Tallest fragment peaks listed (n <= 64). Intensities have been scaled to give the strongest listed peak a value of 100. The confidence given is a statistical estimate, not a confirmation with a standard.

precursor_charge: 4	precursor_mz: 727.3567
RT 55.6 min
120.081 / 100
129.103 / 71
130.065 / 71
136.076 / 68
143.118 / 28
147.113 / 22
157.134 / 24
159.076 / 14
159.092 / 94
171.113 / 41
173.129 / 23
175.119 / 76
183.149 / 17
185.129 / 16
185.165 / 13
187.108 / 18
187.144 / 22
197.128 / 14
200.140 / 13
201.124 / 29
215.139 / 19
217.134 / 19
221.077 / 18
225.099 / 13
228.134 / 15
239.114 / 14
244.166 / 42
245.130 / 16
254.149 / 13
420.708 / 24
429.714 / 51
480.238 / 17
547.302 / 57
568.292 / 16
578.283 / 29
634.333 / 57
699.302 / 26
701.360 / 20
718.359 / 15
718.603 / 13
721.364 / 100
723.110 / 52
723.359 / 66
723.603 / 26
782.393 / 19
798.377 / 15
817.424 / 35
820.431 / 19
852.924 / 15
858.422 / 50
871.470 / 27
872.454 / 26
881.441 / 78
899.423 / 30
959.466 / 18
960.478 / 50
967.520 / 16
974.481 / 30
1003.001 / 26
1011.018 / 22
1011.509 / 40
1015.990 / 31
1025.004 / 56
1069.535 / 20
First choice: [Acetyl]-SSSSSWRRAATVMLAAGWTHSSPAGFR 0.90
Modified residues: acetylation on the N-terminus
Theoretical neutral mass: 2905.4042 Da
Error: -2.2 ppm
Intensity explained: 51%
Protein match: Acyl-coenzyme A diphosphatase NUDT19 (Nudt19, P11930)
Residues: 2-28
Species: Mus musculus
Observed mass: 2905.398 Da
Ion assignments:
y1 +R 175.119
y5 547.302
y6 +S 634.333
y7 +S 721.364
y8 +H 858.422
y8^2 429.714
y9 +T 959.466
y9^2 480.238
b16^2 852.924
b17^2 +G 881.441
b18^2 +W 974.481
b19^2 +T 1025.004
y8-18^2 420.708
b19-18^2 1015.990
parent-17^4 723.110
LA-28 internal 157.134
TV-28 internal 173.129
LA internal 185.129
TV internal 201.124
HS internal 225.099
TH internal 239.114
imm. F 120.081
imm. W 159.092
parent-17^4 iso1 723.359

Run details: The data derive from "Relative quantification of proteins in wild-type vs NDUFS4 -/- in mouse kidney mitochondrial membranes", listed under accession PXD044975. Sample origin: Mus musculus. Kidney mitochondrial membranes (20 µg) digested with trypsin in 0.5% deoxycholate for 48 h; deoxycholate removed by ethyl acetate extraction; nano C18 reverse-phase LC, 84 min gradient; Q Exactive Plus, HCD top-10 DDA, label-free. Experimental condition: material: kidney mitochondrial membranes; genotype: wild type; health: healthy; time: age 4-5 weeks. The digestion used trypsin. The fragments were produced by HCD.